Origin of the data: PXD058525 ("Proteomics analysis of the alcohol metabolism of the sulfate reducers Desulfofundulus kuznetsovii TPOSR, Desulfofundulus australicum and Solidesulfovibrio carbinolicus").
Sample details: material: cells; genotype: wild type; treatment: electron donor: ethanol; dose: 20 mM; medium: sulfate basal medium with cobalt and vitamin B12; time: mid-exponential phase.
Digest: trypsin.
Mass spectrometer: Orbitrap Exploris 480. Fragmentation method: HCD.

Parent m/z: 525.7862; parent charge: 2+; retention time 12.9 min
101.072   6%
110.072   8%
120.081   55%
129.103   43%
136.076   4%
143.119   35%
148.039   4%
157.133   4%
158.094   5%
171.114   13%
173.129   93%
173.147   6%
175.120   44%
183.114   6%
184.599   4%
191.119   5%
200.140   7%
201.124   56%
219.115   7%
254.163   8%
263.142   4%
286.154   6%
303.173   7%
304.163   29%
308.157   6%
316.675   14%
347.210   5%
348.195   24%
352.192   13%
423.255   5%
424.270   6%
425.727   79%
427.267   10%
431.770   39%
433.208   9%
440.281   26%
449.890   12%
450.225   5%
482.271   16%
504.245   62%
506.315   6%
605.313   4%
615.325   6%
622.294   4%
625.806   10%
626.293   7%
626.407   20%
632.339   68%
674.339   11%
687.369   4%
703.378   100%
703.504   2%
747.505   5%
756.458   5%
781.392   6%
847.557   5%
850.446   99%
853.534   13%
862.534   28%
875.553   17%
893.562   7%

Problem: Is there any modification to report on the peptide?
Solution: No, there is none to report.

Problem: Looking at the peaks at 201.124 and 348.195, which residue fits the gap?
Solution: The gap comes to 147.071. The residue that fits is phenylalanine (F), residue mass 147.068.

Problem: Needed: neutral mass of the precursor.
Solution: 1049.558 Da, found by subtracting 1.00728 from the m/z and multiplying the difference by 2.

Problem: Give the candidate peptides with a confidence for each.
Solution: {"SLFAKAEER": "very strong, 99%"}

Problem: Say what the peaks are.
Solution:
y_6+	703.378
y_7+	850.446
a_2+	173.129
y_7++	425.727
y_5+	632.339
y_4+	504.245
b_2+	201.124
immonium F	120.081
y_1+	175.120
y_2+	304.163
b_3+	348.195
y_8++	482.271
y_5++	316.675
y_6++	352.192
y_3+	433.208
int(AK)	200.140
int(FA)	219.115
y_5-NH3++	308.157
y_2-H2O+	286.154
b_2-H2O+	183.114
y_1-NH3+	158.094
int(FA-CO)	191.119
int(FAK)	347.210

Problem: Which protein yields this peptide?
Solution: Arginine--tRNA ligase (argS, A0A4P6HNX3, Solidesulfovibrio carbinolicus), residues 439 to 447.